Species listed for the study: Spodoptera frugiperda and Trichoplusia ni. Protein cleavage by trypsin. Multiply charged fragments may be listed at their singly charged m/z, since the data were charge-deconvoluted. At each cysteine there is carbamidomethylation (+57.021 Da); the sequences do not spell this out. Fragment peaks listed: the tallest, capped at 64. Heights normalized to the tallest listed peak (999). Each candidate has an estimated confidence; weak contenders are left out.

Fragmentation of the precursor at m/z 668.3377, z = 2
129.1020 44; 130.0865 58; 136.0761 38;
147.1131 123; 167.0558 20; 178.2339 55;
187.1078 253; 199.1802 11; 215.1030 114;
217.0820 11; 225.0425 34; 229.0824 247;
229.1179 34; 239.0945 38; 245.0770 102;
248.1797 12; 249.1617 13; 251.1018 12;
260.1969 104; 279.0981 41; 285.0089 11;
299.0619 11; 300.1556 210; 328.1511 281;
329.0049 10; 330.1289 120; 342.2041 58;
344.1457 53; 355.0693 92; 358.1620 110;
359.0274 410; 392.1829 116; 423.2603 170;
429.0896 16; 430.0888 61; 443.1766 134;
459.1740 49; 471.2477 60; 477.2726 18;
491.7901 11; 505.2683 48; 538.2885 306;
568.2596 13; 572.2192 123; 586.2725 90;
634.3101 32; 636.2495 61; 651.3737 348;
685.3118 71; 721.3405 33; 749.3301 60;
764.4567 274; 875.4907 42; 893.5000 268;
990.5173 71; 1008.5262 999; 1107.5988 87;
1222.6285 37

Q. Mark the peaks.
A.
- 147.11: y1
- 260.20: y2
- 423.26: y3
- 538.29: y4
- 651.37: y5
- 764.46: y6
- 893.50: y7
- 1008.53: y8
- 1107.60: y9
- 1222.63: y10
- 229.08: b2
- 328.15: b3
- 443.18: b4
- 572.22: b5
- 685.31: b6
- 129.10: y1-H2O
- 130.09: y1-NH3
- 875.49: y7-H2O
- 990.52: y8-H2O
- 300.16: a3
- 187.11: internal DV-CO
- 215.10: internal DV
- 217.08: internal DE-CO
- 229.12: internal ID
- 245.08: internal DE
- 251.10: internal DY-CO
- 279.10: internal DY
- 330.13: internal DVD
- 342.20: internal IID
- 344.15: internal VDE
- 358.16: internal DEI
- 392.18: internal IDY
- 459.17: internal DVDE
- 471.25: internal DEII
- 505.27: internal IIDY
- 136.08: imm Y

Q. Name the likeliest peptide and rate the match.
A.
1. [Acetyl]-ADVDEIIDYIK [0.99]

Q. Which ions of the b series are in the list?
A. b2, b3, b4, b5 and b6.

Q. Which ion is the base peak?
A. m/z 1008.5262, ion y8, the last 8 residues (DEIIDYIK), charge 1+.